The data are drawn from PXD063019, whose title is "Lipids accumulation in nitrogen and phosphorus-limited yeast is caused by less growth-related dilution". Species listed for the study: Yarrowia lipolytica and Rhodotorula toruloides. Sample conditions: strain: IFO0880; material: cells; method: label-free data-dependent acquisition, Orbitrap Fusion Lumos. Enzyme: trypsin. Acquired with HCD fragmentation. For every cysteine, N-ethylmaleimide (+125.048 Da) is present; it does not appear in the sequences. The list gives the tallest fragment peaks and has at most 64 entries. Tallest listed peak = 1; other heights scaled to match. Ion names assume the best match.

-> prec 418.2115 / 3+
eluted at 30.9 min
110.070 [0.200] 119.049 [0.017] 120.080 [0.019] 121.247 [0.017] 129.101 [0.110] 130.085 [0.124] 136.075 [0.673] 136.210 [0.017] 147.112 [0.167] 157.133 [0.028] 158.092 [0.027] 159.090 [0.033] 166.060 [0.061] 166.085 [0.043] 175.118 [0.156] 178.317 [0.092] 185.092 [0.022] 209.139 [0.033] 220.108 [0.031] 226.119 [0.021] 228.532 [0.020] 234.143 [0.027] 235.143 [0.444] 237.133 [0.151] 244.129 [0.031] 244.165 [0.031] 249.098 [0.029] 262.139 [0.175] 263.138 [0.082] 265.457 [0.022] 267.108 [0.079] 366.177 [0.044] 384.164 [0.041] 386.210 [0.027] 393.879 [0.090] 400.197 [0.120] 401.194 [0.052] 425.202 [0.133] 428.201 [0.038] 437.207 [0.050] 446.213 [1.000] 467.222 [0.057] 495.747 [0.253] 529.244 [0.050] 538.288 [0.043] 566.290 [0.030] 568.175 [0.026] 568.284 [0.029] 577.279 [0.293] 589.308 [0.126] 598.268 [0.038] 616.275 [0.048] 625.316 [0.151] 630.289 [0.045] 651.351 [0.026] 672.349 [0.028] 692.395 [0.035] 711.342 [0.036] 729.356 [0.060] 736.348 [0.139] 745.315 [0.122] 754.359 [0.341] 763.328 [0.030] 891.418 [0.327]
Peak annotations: {"446.213": "y7++", "136.075": "imm(Y)", "235.143": "a2", "754.359": "y6", "891.418": "y7", "577.279": "y9++", "495.747": "y8++", "110.070": "imm(H)", "262.139": "y2", "147.112": "y1", "237.133": "internal VH", "625.316": "y5", "736.348": "y6-H2O", "425.202": "y3", "130.085": "y1-NH3", "400.197": "internal YVH", "129.101": "y1-H2O", "263.138": "b2", "267.108": "internal HE", "467.222": "internal HESI", "437.207": "y7-H2O++", "366.177": "internal VHE", "538.288": "y4", "209.139": "internal VH-CO", "244.129": "y2-H2O", "249.098": "internal HE-H2O"}
First choice: VYVHESIYDK
Confidence: 99%
Mods: none
Molecular formula: C58H85N13O18
Bonds covered: 9 of 9
Observed mass: 1251.613 Da
Stretches of unproven order: none